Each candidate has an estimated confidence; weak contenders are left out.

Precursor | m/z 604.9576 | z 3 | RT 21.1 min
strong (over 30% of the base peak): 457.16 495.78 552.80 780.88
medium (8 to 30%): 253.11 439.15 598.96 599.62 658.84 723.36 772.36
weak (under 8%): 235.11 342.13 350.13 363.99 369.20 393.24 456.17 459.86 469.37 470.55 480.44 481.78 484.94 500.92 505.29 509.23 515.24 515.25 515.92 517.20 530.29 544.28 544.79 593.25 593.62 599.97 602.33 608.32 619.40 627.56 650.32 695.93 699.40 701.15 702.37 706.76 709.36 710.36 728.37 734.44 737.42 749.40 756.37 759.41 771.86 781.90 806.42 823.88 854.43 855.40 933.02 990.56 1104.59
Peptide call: HVRLLDQQNPDEDFS (confidence 99%)
Formula: C77H117N23O28
Precursor mass error: +3.9 ppm
Explained intensity: 67%
Backbone bonds with an ion: 8 of 14
Source protein: Adapter molecule crk (Crk, Q64010)
Location: 290-304
Species: Mus musculus
Neutral mass: 1811.851 Da
Interpreted peaks: y2-H2O (235.11) | y2 (253.11) | int. PDE (342.13) | y3-H2O (350.13) | b3 (393.24) | int. NPDE (456.17) | int. PDED (457.16) | b8²⁺ (495.78) | b9-NH3²⁺ (544.28) | b9²⁺ (552.80) | parent-H2O³⁺ (598.96) | b5 (619.40) | b11-NH3²⁺ (650.32) | b11²⁺ (658.84) | b12²⁺ (723.36) | b6 (734.44) | b13-H2O²⁺ (771.86) | b13-NH3²⁺ (772.36) | b13²⁺ (780.88) | b9 (1104.59)

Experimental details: The origin of the sample is Mus musculus. No protease step here; the peptides were measured undigested. The data come from timsTOF HT.